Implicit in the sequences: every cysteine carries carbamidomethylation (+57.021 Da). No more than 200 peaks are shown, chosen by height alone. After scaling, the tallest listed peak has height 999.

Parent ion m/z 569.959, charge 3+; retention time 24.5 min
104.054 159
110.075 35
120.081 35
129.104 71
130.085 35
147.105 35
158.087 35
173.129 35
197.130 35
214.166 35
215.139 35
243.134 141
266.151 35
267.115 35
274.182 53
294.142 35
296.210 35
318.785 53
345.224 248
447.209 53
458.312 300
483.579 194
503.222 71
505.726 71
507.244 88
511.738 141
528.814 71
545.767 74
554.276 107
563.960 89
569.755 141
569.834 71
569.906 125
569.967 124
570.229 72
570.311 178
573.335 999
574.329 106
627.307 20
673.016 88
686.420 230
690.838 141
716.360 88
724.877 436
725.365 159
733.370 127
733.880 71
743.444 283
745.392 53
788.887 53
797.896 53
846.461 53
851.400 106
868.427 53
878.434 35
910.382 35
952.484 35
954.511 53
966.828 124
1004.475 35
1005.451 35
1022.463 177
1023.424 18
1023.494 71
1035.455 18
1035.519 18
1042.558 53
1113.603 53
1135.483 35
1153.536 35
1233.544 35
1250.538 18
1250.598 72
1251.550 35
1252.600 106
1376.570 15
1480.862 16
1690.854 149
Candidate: LEQSHAANNGLDIAVR
Reliability: probable
Chemical formula: C71H118N24O25
Bonds covered: 10 of 15
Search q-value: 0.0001
Neutral mass: 1706.855 Da
Order not shown by the fragments: Q3-H5, A7-N8, A14-R16
Assigned peaks:
215.139 a(2)
243.134 b(2)
345.224 y(3)
458.312 y(4)
503.222 b(10)-NH3^2+
511.738 b(10)^2+
563.960 parent-H2O^3+
569.967 parent^3+
573.335 y(5)
686.420 y(6)
724.877 y(14)-NH3^2+
733.370 y(14)^2+
743.444 y(7)
788.887 y(15)-H2O^2+
797.896 y(15)^2+
851.400 b(8)
954.511 y(9)-NH3
1005.451 b(10)-NH3
1022.463 b(10)
1042.558 y(10)
1113.603 y(11)
1233.544 b(12)-NH3
1250.598 b(12)

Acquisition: Source organism: Actinidia chinensis. The sample: material: extracellular vesicles from pollen; treatment: germinated pollen; medium: germination medium (10% sucrose, boric acid, calcium nitrate). The proteins had been digested by trypsin. The data come from TripleTOF 6600.